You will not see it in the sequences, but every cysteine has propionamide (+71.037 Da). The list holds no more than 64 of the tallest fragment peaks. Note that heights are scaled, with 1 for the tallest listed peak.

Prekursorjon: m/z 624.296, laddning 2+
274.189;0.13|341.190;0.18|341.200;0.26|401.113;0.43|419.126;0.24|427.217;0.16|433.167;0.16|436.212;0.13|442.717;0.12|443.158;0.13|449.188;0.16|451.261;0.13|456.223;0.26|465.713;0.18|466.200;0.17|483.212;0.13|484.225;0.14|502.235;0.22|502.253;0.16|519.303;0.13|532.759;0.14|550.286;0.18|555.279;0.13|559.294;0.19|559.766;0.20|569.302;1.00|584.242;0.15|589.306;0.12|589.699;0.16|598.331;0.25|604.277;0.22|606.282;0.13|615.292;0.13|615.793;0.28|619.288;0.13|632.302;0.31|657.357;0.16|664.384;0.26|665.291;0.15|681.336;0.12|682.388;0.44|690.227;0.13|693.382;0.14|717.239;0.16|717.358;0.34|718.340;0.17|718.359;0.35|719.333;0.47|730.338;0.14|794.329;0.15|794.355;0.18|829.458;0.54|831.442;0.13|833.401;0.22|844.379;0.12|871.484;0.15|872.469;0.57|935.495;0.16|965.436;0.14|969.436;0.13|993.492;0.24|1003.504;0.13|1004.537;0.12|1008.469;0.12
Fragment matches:
- y3, 341.19
- b3-H2O, 401.11
- b3, 419.13
- y4, 456.22
- y8²⁺, 502.25
- y9²⁺, 559.77
- y5, 569.30
- precursor-H2O²⁺, 615.29
- y6-H2O, 664.38
- y6, 682.39
- y7, 829.46
- y8, 1003.50
Possible identities:
1. EDCFILDHGK, 99%
Mods: only the fixed ones
Theoretical neutral mass: 1246.5652 Da
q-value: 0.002
Observed mass: 1246.577 Da
Peptide ends: one end was not made by the enzyme

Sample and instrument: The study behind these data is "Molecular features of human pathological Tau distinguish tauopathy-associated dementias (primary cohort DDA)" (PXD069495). Biological source: Homo sapiens. Sample conditions: material: cerebral cortex; clinical group: Alzheimer disease; extract: sarkosyl-insoluble fraction. Protease: trypsin. Acquired on timsTOF Pro.